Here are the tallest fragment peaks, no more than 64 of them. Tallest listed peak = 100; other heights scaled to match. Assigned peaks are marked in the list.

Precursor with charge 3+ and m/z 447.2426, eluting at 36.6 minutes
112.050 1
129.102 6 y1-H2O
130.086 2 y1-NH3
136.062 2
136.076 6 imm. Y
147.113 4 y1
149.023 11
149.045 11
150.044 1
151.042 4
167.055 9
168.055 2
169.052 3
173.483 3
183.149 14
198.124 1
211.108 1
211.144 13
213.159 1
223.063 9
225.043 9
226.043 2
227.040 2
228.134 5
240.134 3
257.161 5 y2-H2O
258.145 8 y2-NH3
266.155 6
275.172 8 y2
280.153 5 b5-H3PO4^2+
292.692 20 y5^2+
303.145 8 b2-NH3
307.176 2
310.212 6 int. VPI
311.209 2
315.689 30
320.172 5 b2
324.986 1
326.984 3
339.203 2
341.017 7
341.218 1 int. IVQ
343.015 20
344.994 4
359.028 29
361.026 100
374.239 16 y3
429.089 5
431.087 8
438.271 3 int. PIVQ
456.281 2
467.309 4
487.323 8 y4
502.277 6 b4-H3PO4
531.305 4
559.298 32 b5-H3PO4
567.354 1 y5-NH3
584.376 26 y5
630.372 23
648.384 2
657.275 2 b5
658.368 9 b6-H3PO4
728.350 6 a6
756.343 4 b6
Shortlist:
  YRIS[Phospho]GVPIVQK, almost certain, 99%
Mods: phosphorylation on S4
Error: -0.1 ppm
Bonds covered: 7 of 10
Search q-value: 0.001
Residues whose order the peaks leave open: Y1-R2, I3-G5

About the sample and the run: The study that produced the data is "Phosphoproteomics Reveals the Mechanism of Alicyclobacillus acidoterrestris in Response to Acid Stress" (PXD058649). Sample source (organism): Alicyclobacillus acidoterrestris. Recorded for this sample: material: cells; medium: AAM medium. Enzyme: trypsin. MS instrument: Q Exactive HF | fragmentation: HCD.